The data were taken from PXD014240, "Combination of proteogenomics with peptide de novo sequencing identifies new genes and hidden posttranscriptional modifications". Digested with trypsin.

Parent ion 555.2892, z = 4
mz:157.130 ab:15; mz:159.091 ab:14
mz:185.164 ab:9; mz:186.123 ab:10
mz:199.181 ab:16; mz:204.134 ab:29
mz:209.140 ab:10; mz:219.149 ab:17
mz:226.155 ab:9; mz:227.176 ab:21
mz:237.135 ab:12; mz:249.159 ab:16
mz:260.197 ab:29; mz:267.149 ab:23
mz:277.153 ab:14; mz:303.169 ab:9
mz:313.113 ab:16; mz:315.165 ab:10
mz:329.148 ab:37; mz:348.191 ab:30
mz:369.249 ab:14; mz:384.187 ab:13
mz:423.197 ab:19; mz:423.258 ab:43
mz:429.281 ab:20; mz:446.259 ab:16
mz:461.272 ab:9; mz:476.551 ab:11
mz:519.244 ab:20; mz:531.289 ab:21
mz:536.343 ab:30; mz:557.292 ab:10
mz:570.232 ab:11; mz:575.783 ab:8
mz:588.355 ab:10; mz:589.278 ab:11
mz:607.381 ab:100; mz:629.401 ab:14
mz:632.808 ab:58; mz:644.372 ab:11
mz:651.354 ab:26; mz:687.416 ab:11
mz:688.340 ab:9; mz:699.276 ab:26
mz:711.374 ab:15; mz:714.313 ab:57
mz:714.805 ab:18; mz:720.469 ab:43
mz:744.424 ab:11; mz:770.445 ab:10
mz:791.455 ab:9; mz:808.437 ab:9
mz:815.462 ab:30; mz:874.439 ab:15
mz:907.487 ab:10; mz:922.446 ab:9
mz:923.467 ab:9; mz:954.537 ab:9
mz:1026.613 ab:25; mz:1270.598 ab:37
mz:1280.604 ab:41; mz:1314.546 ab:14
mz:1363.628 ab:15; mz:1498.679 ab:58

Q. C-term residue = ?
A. Lysine, symbol K.

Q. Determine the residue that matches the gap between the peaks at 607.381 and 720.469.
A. A difference of 113.088 is observed; it matches leucine or isoleucine (L/I), residue mass 113.084.

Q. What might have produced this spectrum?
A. LGDM(+15.99)VRPHDINM(+31.99)ALAIYLK
ID confidence: probable

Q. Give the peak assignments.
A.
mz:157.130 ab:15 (none); mz:159.091 ab:14 (none)
mz:185.164 ab:9 (none); mz:186.123 ab:10 (none)
mz:199.181 ab:16 (none); mz:204.134 ab:29 (none)
mz:209.140 ab:10 (none); mz:219.149 ab:17 (none)
mz:226.155 ab:9 (none); mz:227.176 ab:21 (none)
mz:237.135 ab:12 (none); mz:249.159 ab:16 (none)
mz:260.197 ab:29 (y2); mz:267.149 ab:23 (none)
mz:277.153 ab:14 (none); mz:303.169 ab:9 (none)
mz:313.113 ab:16 (none); mz:315.165 ab:10 (none)
mz:329.148 ab:37 (none); mz:348.191 ab:30 (AIY internal)
mz:369.249 ab:14 (ALAI internal); mz:384.187 ab:13 (b10+++)
mz:423.197 ab:19 (none); mz:423.258 ab:43 (y3)
mz:429.281 ab:20 (none); mz:446.259 ab:16 (none)
mz:461.272 ab:9 (LAIY internal); mz:476.551 ab:11 (b12+++)
mz:519.244 ab:20 (b9++); mz:531.289 ab:21 (none)
mz:536.343 ab:30 (y4); mz:557.292 ab:10 (none)
mz:570.232 ab:11 (none); mz:575.783 ab:8 (b10++)
mz:588.355 ab:10 (none); mz:589.278 ab:11 (none)
mz:607.381 ab:100 (y5); mz:629.401 ab:14 (none)
mz:632.808 ab:58 (b11++); mz:644.372 ab:11 (none)
mz:651.354 ab:26 (none); mz:687.416 ab:11 (none)
mz:688.340 ab:9 (b6); mz:699.276 ab:26 (none)
mz:711.374 ab:15 (none); mz:714.313 ab:57 (b12++)
mz:714.805 ab:18 (none); mz:720.469 ab:43 (y6)
mz:744.424 ab:11 (none); mz:770.445 ab:10 (none)
mz:791.455 ab:9 (none); mz:808.437 ab:9 (none)
mz:815.462 ab:30 (none); mz:874.439 ab:15 (none)
mz:907.487 ab:10 (none); mz:922.446 ab:9 (b8)
mz:923.467 ab:9 (none); mz:954.537 ab:9 (y8)
mz:1026.613 ab:25 (none); mz:1270.598 ab:37 (none)
mz:1280.604 ab:41 (none); mz:1314.546 ab:14 (none)
mz:1363.628 ab:15 (none); mz:1498.679 ab:58 (b13)

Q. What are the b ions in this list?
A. b6, b8, b9, b10, b11, b12 and b13.

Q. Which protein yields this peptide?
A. Clathrin heavy chain (SMACR_05963, A0A8S8ZQY1), residues 466 to 484.

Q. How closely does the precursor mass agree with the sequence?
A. The error is -0.4 ppm, given a calculated m/z of 555.2894.